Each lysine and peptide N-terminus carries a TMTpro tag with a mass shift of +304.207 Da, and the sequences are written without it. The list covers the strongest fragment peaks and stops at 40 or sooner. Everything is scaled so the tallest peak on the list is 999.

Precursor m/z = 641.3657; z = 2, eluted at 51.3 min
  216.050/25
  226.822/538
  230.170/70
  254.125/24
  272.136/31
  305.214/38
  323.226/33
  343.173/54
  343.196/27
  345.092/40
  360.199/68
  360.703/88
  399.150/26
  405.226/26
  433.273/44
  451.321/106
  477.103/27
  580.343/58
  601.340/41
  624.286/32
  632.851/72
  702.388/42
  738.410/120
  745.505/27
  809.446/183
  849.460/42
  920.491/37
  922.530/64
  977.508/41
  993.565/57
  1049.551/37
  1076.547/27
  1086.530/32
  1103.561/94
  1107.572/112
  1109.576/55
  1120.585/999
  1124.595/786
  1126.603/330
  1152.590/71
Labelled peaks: 272.14 y2-NH3, 305.21 intact tag, 343.17 y3-NH3, 360.20 y3, 433.27 b2, 580.34 b3, 601.34 y6, 632.85 prec-NH3²⁺, 702.39 y7, 738.41 b5, 809.45 b6, 849.46 y8, 920.49 y9, 922.53 b7, 993.57 b8
Peptide: GAFTGAIANR
Reliability: 99%
PTMs: only the fixed ones
Chemical formula: C50[13C]7H93N15[15N]2O16
Calculated monoisotopic mass: 1280.7162 Da
Matched intensity: 20%
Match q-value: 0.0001
Organism: Bdellovibrio bacteriovorus
Precursor neutral mass: 1280.717 Da

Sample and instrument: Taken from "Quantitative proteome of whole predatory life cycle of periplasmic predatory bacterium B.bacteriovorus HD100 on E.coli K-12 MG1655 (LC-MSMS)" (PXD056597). organism=Bdellovibrio bacteriovorus HD100. Sample conditions: strain: HD100 and K-12 MG1655; material: cell pellet; genotype: wild type; medium: Ca/HEPES buffer. The enzyme used for digestion was trypsin. The instrument in this experiment was Orbitrap Fusion Lumos.